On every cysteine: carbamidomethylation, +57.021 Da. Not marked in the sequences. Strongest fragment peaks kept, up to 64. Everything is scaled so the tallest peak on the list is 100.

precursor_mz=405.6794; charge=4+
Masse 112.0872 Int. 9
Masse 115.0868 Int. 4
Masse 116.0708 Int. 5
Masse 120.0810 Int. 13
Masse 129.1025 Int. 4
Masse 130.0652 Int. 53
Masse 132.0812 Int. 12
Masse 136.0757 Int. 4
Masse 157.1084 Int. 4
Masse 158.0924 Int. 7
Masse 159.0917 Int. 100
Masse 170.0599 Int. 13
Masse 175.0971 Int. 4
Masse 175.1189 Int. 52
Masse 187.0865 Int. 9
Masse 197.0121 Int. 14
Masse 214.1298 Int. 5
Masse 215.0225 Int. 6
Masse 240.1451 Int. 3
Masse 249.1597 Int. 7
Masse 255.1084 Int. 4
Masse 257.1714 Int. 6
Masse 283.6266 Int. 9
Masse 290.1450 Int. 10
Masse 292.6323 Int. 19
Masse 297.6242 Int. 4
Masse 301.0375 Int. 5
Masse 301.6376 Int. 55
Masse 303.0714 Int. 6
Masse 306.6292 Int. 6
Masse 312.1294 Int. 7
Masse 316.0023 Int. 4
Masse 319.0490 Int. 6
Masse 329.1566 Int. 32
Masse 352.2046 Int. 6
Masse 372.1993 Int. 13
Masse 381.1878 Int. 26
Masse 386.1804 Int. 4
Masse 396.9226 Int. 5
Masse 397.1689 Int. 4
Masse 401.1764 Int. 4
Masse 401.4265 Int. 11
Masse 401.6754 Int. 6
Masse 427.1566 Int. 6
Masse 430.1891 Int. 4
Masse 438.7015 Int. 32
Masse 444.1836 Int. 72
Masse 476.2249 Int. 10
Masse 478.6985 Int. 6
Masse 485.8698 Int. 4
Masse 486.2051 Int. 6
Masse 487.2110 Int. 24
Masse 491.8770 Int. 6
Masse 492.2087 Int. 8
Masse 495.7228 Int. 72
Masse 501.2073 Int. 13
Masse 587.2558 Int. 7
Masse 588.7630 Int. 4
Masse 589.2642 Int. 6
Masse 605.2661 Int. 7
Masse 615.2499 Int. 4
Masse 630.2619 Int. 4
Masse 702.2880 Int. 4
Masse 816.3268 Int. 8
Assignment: RGDDWNDREWDR
Confidence: firm, 99%
Chemical formula: C67H94N24O24
Precursor mass error: +0.7 ppm
Explained intensity: 60%
Backbone bonds with an ion: 10 of 11
Taxon: Homo sapiens
Observed mass: 1618.688 Da
Order not shown by the fragments: R1-G2
Fragment ions:
Masse 112.0872 Int. 9 imm(R-NH3)
Masse 115.0868 Int. 4 ?
Masse 116.0708 Int. 5 ?
Masse 120.0810 Int. 13 ?
Masse 129.1025 Int. 4 ?
Masse 130.0652 Int. 53 ?
Masse 132.0812 Int. 12 ?
Masse 136.0757 Int. 4 ?
Masse 157.1084 Int. 4 y1-H2O
Masse 158.0924 Int. 7 y1-NH3
Masse 159.0917 Int. 100 imm(W)
Masse 170.0599 Int. 13 ?
Masse 175.0971 Int. 4 ?
Masse 175.1189 Int. 52 y1
Masse 187.0865 Int. 9 ?
Masse 197.0121 Int. 14 ?
Masse 214.1298 Int. 5 b2
Masse 215.0225 Int. 6 ?
Masse 240.1451 Int. 3 ?
Masse 249.1597 Int. 7 ?
Masse 255.1084 Int. 4 ?
Masse 257.1714 Int. 6 ?
Masse 283.6266 Int. 9 ?
Masse 290.1450 Int. 10 y2
Masse 292.6323 Int. 19 ?
Masse 297.6242 Int. 4 ?
Masse 301.0375 Int. 5 ?
Masse 301.6376 Int. 55 ?
Masse 303.0714 Int. 6 ?
Masse 306.6292 Int. 6 b5-H2O++
Masse 312.1294 Int. 7 b3-NH3
Masse 316.0023 Int. 4 ?
Masse 319.0490 Int. 6 ?
Masse 329.1566 Int. 32 b3
Masse 352.2046 Int. 6 ?
Masse 372.1993 Int. 13 ?
Masse 381.1878 Int. 26 y5++
Masse 386.1804 Int. 4 NDR internal
Masse 396.9226 Int. 5 ?
Masse 397.1689 Int. 4 ?
Masse 401.1764 Int. 4 precursor-H2O++++
Masse 401.4265 Int. 11 precursor-NH3++++
Masse 401.6754 Int. 6 precursor-NH3++++ M+1
Masse 427.1566 Int. 6 b4-NH3
Masse 430.1891 Int. 4 y6-NH3++
Masse 438.7015 Int. 32 y6++
Masse 444.1836 Int. 72 b4
Masse 476.2249 Int. 10 y3
Masse 478.6985 Int. 6 ?
Masse 485.8698 Int. 4 ?
Masse 486.2051 Int. 6 ?
Masse 487.2110 Int. 24 y7-NH3++
Masse 491.8770 Int. 6 ?
Masse 492.2087 Int. 8 ?
Masse 495.7228 Int. 72 y7++
Masse 501.2073 Int. 13 ?
Masse 587.2558 Int. 7 y4-H2O
Masse 588.7630 Int. 4 y8++
Masse 589.2642 Int. 6 y8++ M+1
Masse 605.2661 Int. 7 y4
Masse 615.2499 Int. 4 ?
Masse 630.2619 Int. 4 b5
Masse 702.2880 Int. 4 ?
Masse 816.3268 Int. 8 ?

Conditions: Source organism: Homo sapiens. Recorded for this sample: method: Q Exactive, LC-MS/MS. Protein digestion was performed with trypsin. Fragmentation method: HCD.